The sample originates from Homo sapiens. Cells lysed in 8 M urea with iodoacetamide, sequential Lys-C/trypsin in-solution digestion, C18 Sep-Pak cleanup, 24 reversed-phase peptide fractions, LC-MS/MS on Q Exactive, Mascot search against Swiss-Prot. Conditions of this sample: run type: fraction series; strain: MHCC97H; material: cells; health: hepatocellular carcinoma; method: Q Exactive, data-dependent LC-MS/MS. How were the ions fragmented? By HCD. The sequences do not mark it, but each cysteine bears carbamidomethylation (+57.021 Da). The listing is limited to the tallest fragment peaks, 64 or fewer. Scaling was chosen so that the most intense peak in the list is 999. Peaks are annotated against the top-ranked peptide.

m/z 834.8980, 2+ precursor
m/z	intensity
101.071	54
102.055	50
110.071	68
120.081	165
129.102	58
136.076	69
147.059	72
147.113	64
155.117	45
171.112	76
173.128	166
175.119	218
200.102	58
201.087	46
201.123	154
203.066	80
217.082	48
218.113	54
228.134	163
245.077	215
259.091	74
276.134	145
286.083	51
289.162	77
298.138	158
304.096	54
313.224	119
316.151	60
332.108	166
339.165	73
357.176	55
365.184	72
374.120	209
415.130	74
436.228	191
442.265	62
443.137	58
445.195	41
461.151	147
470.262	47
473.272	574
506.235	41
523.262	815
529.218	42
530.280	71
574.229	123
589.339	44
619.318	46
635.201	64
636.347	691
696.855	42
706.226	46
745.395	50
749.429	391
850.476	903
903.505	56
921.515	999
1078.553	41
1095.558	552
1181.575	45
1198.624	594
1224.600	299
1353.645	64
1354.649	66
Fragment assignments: y1 = 175.12; y2 = 289.16; y3 = 436.23; y4 = 523.26; y5 = 636.35; y6 = 749.43; y7 = 850.48; y8 = 921.52; y4-NH3 = 506.24; y5-NH3 = 619.32; y8-H2O = 903.51; a1 = 129.10; internal-LS-CO = 173.13; internal-LS = 201.12; internal-SD = 203.07; internal-DE-CO = 217.08; internal-DE = 245.08; internal-EE = 259.09; internal-SDE = 332.11; internal-DEE = 374.12; internal-SDEE = 461.15; imm(E) = 102.06; imm(F) = 120.08
Suggested sequence: (carb)-LSDEEMATILSFNR
Estimated confidence: 0.99
Modified residues: carbamylation on the N-terminus; Formula: C70H113N19O26S; Stretches of unproven order: L1-M6